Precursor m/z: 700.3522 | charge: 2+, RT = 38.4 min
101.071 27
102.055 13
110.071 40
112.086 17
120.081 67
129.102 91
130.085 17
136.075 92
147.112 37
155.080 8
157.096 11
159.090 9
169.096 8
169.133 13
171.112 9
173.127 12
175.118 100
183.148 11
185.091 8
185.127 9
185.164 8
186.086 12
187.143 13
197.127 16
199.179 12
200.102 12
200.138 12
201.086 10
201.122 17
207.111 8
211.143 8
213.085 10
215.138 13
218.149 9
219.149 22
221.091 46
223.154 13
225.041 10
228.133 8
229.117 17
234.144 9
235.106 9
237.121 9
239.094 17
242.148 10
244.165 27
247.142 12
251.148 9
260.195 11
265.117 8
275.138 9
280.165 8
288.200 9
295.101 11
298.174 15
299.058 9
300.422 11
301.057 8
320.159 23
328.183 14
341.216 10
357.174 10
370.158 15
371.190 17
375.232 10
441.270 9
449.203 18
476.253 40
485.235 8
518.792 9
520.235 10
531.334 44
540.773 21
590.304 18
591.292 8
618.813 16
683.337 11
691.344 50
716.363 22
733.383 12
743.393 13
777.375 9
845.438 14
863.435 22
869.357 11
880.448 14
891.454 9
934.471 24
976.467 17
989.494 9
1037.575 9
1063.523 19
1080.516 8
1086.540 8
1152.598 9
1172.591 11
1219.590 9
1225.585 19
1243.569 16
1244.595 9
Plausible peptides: {"YGVEAFSDSLRR": "99%"}
Chemical formula: C61H94N18O20
Calculated mass: 1398.6892 Da
Mass error: +0.5 ppm
Cleavages seen: 8 of 11
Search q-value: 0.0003
What each peak is: 102.055 [immonium E], 112.086 [immonium R-NH3], 120.081 [immonium F], 129.102 [internal GV-CO], 136.075 [immonium Y], 157.096 [internal GV], 173.127 [internal SL-CO], 175.118 [y1], 201.086 [internal EA], 201.122 [internal SL], 207.111 [internal FS-CO], 221.091 [b2], 229.117 [internal VE], 235.106 [internal FS], 320.159 [b3], 357.174 [internal GVEA], 449.203 [b4], 476.253 [y8²⁺], 520.235 [b5], 531.334 [y4], 540.773 [y9²⁺], 590.304 [y10²⁺], 618.813 [y11²⁺], 691.344 [precursor-H2O²⁺], 716.363 [y6-NH3], 733.383 [y6], 863.435 [y7-NH3], 869.357 [b8], 880.448 [y7], 934.471 [y8-NH3], 1063.523 [y9-NH3], 1219.590 [y11-NH3], 1225.585 [b11]

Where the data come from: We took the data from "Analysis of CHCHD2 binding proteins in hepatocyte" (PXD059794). The sample originates from Mus musculus. Sample conditions: material: primary hepatocytes; genotype: overexpression of human CHCHD2 (adenovirus); extract: co-immunoprecipitation eluate. enzyme=trypsin. Run on Q Exactive HF.